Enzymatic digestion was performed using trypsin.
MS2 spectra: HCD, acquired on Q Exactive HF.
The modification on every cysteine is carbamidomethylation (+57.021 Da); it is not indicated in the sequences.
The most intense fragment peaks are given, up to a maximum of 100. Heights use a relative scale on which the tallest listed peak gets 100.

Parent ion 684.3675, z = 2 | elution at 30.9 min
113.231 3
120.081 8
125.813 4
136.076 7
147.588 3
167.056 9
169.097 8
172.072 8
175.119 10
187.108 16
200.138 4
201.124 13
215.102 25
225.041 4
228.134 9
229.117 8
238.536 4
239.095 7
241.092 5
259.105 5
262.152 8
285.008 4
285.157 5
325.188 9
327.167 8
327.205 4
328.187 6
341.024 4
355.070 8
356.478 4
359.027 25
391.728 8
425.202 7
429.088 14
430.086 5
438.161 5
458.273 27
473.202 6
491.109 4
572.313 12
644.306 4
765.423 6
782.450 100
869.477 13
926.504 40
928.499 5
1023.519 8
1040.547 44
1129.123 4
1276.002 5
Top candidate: VDINGSPINPVSR [99%]
PTMs: none | Formula: C58H98N18O20 | Calculated monoisotopic mass: 1366.7205 Da | Precursor mass error: -0.0 ppm | Share of listed intensity explained: 70% | Cleavages seen: 9 of 12 | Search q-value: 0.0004 | Measured neutral mass: 1366.720 Da | Order taken from the database: V1-D2, P7-I8, P10-V11
Fragment assignments: y1 +R at 175.119 | y2 +S at 262.152 | y4 +PV at 458.273 | y5 +N at 572.313 | y7 +PI at 782.450 | y7++ at 391.728 | y8 +S at 869.477 | y9 +G at 926.504 | y10 +N at 1040.547 | b2 +VD at 215.102 | b3 +I at 328.187 | y7-NH3 at 765.423 | y10-NH3 at 1023.519 | b4-NH3 at 425.202 | a2 at 187.108 | internal NG at 172.072 | internal IN-CO at 200.138 | internal DI-CO at 201.124 | internal IN at 228.134 | internal DI at 229.117 | internal NGS-H2O at 241.092 | internal NGS at 259.105 | internal ING at 285.157 | internal PIN at 325.188